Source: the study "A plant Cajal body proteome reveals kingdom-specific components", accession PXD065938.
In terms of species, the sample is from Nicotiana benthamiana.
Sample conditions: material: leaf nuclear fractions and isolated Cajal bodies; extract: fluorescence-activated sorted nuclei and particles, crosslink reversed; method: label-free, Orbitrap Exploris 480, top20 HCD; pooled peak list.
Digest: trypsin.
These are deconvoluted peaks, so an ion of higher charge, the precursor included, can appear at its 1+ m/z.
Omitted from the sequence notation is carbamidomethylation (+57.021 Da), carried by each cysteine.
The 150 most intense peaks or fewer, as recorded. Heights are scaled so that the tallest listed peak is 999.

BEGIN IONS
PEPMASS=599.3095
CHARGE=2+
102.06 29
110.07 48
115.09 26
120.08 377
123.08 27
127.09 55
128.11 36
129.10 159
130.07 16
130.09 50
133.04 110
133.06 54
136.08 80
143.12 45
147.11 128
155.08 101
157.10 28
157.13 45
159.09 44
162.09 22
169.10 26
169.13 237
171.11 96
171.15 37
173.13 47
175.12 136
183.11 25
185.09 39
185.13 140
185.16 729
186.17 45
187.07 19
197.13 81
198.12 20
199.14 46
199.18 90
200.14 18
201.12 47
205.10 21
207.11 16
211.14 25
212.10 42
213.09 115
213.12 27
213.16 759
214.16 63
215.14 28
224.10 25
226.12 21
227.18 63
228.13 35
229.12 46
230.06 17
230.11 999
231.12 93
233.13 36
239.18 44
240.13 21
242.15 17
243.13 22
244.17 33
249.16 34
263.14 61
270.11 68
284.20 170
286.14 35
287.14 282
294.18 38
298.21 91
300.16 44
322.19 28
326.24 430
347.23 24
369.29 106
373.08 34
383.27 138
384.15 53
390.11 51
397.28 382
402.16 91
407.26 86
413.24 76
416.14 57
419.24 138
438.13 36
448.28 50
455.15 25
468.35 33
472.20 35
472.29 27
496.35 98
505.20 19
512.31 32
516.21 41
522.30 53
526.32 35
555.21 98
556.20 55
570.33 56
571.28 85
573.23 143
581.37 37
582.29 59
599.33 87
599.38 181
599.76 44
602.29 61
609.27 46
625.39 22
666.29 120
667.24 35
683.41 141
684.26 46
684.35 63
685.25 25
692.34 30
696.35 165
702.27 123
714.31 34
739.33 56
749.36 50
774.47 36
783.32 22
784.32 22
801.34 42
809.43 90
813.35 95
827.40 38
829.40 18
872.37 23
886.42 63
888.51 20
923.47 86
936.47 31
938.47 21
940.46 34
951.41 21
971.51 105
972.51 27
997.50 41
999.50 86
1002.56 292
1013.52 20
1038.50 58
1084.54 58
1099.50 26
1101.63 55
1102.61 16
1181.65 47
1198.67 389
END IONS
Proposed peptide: VILAVEGNDGPN
Assignment confidence: confident
Modifications: none
Elemental formula: C51H84N14O19
Explained intensity: 50%
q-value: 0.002
Peaks accounted for:
102.06  imm(E)
127.09  int. GP-CO
133.06  y1+
143.12  int. AV-CO
155.08  int. GP
157.13  int. LA-CO
171.11  int. AV
185.13  int. LA
185.16  a2+
186.17  a2+ iso1
187.07  int. EG
199.18  int. IL-CO
201.12  int. VE-CO
212.10  y2-H2O+
213.09  y2-NH3+
213.16  b2+
214.16  b2+ iso1
227.18  int. IL
229.12  int. VE
230.11  y2+
231.12  y2+ iso1
270.11  y3-NH3+
284.20  int. LAV
286.14  int. VEG
287.14  y3+
298.21  int. ILA
300.16  int. AVE
326.24  b3+
369.29  a4+
384.15  y4-H2O+
397.28  b4+
402.16  y4+
413.24  int. LAVE
416.14  int. EGND
468.35  a5+
496.35  b5+
516.21  y5+
555.21  y6-H2O+
556.20  y6-NH3+
573.23  y6+
625.39  b6+
684.26  y7-H2O+
685.25  y7-NH3+
702.27  y7+
783.32  y8-H2O+
801.34  y8+
872.37  y9+